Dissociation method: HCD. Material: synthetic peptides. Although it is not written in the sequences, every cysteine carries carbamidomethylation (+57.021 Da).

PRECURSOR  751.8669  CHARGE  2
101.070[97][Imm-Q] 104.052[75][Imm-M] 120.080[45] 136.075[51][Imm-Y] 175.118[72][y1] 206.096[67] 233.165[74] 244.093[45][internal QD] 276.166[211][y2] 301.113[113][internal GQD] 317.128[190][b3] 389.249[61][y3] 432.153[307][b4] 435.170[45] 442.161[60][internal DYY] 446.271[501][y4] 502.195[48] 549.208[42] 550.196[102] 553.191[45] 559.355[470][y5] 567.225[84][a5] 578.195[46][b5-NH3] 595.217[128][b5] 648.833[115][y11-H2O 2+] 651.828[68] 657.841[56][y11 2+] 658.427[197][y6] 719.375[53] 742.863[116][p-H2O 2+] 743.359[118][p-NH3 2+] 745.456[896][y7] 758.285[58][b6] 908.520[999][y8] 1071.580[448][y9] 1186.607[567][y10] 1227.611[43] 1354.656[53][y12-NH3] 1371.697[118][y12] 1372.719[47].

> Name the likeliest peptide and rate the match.
MGQDYYSVLGITR (0.99)

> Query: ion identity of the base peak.
The peak at m/z 908.520 is assigned to y8, which represents the last 8 residues (YSVLGITR), charge 1+.

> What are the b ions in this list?
b3, b4, b5 and b6.

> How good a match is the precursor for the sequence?
The calculated m/z equals 751.8690; accordingly, the error equals -2.8 ppm.

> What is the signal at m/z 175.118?
The m/z 175.118 peak is y1, meaning the last residue (R), charge 1+.